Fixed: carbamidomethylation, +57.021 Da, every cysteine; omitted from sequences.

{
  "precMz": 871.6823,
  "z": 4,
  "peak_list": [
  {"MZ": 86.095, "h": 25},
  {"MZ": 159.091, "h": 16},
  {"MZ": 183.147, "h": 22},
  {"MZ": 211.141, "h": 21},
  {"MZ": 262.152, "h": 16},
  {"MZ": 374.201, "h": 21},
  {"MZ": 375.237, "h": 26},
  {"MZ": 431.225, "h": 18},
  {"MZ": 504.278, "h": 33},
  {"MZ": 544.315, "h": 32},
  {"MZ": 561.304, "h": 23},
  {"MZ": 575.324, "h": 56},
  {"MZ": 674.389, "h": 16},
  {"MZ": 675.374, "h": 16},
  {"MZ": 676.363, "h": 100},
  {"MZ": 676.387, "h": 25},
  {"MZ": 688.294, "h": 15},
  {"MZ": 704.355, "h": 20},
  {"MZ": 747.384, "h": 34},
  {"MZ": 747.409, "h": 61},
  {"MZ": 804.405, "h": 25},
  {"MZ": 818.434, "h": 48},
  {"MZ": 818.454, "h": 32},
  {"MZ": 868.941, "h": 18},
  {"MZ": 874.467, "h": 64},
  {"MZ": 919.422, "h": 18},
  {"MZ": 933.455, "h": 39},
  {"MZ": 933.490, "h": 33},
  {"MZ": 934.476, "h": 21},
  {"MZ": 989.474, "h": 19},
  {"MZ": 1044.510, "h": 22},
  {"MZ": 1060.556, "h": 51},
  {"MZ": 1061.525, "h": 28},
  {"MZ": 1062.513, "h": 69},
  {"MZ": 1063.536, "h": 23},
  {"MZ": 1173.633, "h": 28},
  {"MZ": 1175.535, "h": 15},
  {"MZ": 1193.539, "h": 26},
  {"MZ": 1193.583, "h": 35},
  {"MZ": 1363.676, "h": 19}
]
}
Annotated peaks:
| m/z | ion |
|---|---|
| 676.363 | y6 |
| 1062.513 | y10 |
| 874.467 | b8 |
| 747.409 | y7 |
| 575.324 | y5 |
| 1060.556 | b9 |
| 818.434 | y8 |
| 933.455 | y9 |
| 504.278 | y4 |
| 544.315 | internal PIYGL |
| 1173.633 | b10 |
| 1193.539 | y11 |
| 375.237 | y3 |
| 86.095 | imm(L/I) |
| 561.304 | b5 |
| 1044.510 | y10-18 |
| 374.201 | y7^2 |
| 1363.676 | y13 |
| 989.474 | y18-18^2 |
| 868.941 | y16^2 |
| 159.091 | imm(W) |
| 262.152 | y2 |
| 674.389 | b6 |
| 1175.535 | y11-18 |
Match: VAVQYIEAWISGNGCVPIYGLMEDAATAEISR (secure)
Elemental formula: C154H239N39O49S2; Monoisotopic mass: 3482.6850 Da; Explained intensity: 69%; Protein: Malate synthase A (aceB, P08997); Position in protein: 424-455; Species: Escherichia coli; Observed mass: 3482.700 Da; Order not fixed by the main ion series: V1-Y5, E7-A8, S11-V16, P17-Y19, G20-L21, S31-R32

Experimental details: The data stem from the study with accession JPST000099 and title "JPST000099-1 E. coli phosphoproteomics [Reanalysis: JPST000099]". The sample is from Escherichia coli. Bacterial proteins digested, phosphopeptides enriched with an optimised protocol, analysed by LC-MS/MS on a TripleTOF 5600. Conditions of this sample: extract: phosphopeptide enrichment. Proteins were digested with trypsin. Instrument used: TripleTOF 5600.